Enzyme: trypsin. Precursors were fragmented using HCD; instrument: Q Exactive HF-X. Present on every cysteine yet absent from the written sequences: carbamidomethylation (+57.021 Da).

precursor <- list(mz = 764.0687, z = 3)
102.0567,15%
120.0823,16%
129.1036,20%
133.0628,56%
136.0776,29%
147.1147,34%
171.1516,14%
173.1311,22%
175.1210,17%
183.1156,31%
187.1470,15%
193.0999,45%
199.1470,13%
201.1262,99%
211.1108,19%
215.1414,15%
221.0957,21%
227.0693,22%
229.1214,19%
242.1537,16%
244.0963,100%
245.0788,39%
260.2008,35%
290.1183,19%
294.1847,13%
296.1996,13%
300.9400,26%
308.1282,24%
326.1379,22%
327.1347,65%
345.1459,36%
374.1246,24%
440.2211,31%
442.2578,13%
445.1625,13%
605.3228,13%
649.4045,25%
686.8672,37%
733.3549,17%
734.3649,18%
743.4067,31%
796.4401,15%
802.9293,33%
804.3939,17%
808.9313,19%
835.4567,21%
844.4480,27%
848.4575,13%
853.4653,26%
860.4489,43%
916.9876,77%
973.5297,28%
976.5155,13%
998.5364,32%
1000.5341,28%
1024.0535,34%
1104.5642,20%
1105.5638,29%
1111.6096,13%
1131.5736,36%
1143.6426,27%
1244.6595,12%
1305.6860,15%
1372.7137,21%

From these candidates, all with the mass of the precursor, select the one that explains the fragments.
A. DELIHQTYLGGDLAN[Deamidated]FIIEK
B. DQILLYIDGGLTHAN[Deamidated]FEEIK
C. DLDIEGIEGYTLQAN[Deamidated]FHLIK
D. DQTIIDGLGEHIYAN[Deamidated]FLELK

D. b and y ions matched in the spectrum: 4 for A, 4 for B, 4 for C and 12 for D.

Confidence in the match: good
Ions assigned: imm E (102.0567); imm F (120.0823); y1-H2O+ (129.1036); imm Y (136.0776); y1+ (147.1147); b2-NH3+ (227.0693); b2+ (244.0963); y2+ (260.2008); b3-H2O+ (327.1347); b3+ (345.1459); b4-H2O+ (440.2211); y5+ (649.4045); y14++ (802.9293); y15++ (860.4489); y16++ (916.9876); y17++ (973.5297); y8+ (998.5364); y18++ (1024.0535); y9+ (1111.6096)